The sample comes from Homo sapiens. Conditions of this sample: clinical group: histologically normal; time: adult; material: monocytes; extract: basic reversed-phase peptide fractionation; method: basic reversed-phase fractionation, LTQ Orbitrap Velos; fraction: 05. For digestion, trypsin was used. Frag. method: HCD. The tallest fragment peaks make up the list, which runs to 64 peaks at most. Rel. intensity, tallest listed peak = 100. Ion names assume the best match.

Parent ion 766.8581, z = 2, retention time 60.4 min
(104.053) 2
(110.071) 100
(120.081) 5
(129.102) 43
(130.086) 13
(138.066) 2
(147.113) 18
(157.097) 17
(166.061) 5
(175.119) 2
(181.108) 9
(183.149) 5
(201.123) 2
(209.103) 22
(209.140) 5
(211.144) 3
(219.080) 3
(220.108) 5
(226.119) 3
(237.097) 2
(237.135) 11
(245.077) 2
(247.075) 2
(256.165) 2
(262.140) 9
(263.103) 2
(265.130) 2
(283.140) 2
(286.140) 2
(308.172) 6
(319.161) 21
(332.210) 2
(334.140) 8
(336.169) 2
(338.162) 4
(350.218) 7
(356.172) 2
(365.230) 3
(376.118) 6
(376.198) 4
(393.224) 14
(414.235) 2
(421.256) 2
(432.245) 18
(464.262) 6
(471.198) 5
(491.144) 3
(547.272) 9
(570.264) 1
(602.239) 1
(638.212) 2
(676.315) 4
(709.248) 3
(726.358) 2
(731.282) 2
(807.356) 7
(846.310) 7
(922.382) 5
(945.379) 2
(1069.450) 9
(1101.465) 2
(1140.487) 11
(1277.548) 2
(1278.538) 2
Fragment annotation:
* 104.053 = immonium M
* 110.071 = immonium H
* 120.081 = immonium F
* 129.102 = a1
* 130.086 = y1-17
* 147.113 = y1
* 157.097 = b1
* 181.108 = int. HA-28
* 209.103 = int. HA
* 209.140 = int. VH-28
* 219.080 = int. DM-28
* 237.135 = int. VH
* 245.077 = int. ED
* 247.075 = int. DM
* 256.165 = b2
* 262.140 = y2
* 263.103 = int. FD
* 286.140 = int. DLG
* 308.172 = int. VHA
* 319.161 = y3
* 334.140 = int. AFD
* 356.172 = int. HAF
* 365.230 = a3
* 376.118 = int. DME
* 393.224 = b3
* 414.235 = y4-18
* 432.245 = y4
* 464.262 = b4
* 471.198 = int. HAFD
* 491.144 = int. DMED
* 547.272 = y5
* 676.315 = y6
* 726.358 = b6
* 807.356 = y7
* 922.382 = y8
* 1069.450 = y9
* 1101.465 = b9
* 1140.487 = y10
* 1277.548 = y11
Assignment: [Carbamyl]-IVHAFDMEDLGDK (very high, 99%)
Modified residues: carbamylation on the N-terminus
Elemental formula: C66H101N17O23S
Error: +2.6 ppm
Intensity explained: 85%